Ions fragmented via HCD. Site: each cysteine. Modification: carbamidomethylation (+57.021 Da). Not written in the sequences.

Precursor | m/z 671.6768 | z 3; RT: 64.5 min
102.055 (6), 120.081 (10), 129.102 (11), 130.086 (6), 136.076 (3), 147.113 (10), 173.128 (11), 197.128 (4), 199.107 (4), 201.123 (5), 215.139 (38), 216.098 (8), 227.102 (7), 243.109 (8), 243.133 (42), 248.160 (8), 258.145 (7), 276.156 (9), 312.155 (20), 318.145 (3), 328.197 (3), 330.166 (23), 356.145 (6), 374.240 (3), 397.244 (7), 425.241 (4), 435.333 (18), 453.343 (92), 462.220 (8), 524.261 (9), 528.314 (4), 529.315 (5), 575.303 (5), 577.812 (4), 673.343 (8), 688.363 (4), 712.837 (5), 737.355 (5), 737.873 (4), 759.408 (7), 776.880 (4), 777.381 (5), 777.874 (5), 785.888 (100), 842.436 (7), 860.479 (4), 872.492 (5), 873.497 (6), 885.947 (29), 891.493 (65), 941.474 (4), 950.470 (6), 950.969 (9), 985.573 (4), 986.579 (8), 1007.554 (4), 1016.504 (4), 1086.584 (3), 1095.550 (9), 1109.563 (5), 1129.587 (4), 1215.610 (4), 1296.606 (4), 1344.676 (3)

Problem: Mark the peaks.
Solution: y1 (147.11) | y2 (276.16) | y4 (462.22) | y5 (575.30) | y9 (1086.58) | y11 (1344.68) | y12++ (737.36) | y13++ (785.89) | y14++ (842.44) | y15++ (885.95) | y16++ (950.47) | b2 (243.13) | b3 (330.17) | y1-H2O (129.10) | y1-NH3 (130.09) | y2-H2O (258.15) | y13-H2O++ (776.88) | y13-NH3++ (777.38) | b3-H2O (312.16) | b4-H2O (425.24) | a2 (215.14) | int(SL-CO) (173.13) | int(PE-CO) (199.11) | int(SL) (201.12) | int(PE) (227.10) | int(PEE) (356.15) | imm(E) (102.06) | y16++ M+1 (950.97)

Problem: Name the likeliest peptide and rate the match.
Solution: LESLPEEEQQRVLGEEK
How sure: confident

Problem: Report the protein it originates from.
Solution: Nucleolar transcription factor 1 (UBTF, P17480), residues 362 to 378.

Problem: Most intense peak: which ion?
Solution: Peak at m/z 785.888, assigned y13++: the last 13 residues (PEEEQQRVLGEEK), charge 2+.